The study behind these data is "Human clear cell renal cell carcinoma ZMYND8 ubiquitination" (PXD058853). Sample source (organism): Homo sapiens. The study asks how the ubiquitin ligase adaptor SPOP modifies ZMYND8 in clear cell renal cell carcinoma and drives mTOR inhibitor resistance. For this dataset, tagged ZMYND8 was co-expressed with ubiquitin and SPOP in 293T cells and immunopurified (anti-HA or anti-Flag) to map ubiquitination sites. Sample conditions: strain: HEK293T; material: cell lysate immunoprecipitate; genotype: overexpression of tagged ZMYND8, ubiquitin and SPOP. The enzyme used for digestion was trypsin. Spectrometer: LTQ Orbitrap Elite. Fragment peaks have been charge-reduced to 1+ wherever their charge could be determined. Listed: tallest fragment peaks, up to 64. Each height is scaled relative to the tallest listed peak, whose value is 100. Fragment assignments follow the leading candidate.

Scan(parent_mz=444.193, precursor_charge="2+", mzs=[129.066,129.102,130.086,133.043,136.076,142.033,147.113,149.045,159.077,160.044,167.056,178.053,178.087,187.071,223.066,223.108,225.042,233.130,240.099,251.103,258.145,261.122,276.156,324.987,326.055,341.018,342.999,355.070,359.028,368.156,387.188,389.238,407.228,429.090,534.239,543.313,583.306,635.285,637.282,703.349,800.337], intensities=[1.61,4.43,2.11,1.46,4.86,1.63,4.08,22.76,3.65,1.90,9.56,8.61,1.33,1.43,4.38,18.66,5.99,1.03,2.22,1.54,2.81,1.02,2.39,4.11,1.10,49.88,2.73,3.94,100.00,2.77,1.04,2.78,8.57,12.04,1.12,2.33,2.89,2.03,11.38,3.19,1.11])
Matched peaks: y1-H2O+ at 129.10; y1-NH3+ at 130.09; immonium Y at 136.08; y1+ at 147.11; a2+ at 223.11; b2+ at 251.10; y3+ at 407.23; y5+ at 637.28; y6+ at 800.34
Potential peptides:
* SYDDPYK | 60%
* something else | 40%